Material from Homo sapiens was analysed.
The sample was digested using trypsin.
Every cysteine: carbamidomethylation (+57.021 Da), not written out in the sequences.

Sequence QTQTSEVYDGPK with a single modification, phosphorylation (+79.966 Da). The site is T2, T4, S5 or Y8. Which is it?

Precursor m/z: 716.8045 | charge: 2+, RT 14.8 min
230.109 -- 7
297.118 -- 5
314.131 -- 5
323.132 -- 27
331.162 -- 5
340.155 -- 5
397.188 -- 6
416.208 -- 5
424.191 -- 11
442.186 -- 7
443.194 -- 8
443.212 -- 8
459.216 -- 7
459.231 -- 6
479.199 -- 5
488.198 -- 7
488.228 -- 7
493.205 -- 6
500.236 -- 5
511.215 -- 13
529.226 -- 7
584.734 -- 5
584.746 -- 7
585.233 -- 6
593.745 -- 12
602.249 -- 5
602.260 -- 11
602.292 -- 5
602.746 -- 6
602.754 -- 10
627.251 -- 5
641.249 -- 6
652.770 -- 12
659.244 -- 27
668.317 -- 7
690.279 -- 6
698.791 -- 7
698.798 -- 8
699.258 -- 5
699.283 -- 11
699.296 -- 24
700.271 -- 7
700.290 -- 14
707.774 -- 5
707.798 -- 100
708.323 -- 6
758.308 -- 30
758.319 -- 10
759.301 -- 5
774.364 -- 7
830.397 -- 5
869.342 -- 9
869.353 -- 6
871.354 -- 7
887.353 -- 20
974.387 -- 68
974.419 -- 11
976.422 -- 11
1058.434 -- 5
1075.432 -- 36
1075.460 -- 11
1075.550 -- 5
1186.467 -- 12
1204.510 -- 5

On the basis of y5 at 659.244, y6 at 758.308 and y7 at 887.353, the site that fits is Y8, not S5. Fits Y8, not T4: y5 at 659.244, y6 at 758.308 and y8 at 974.387. What is seen for y6 at 758.308, y8 at 974.387 and y9 at 1075.432 fits Y8 and does not fit T2. The modification is placed on Y8, which gives QTQTSEVY(ph)DGPK.

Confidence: very high
Peak annotations:
331.16: int(TQT)
340.16: b3-H2O
416.21: y4
442.19: b4-NH3
459.22: b4
529.23: b5-NH3
593.75: y10-NH3^2
602.25: y10^2
602.75: y10^2 iso1
652.77: y11^2
659.24: y5
707.80: p-H2O^2
758.31: y6
774.36: b7
869.34: y7-H2O
887.35: y7
974.39: y8
1075.43: y9
1186.47: y10-NH3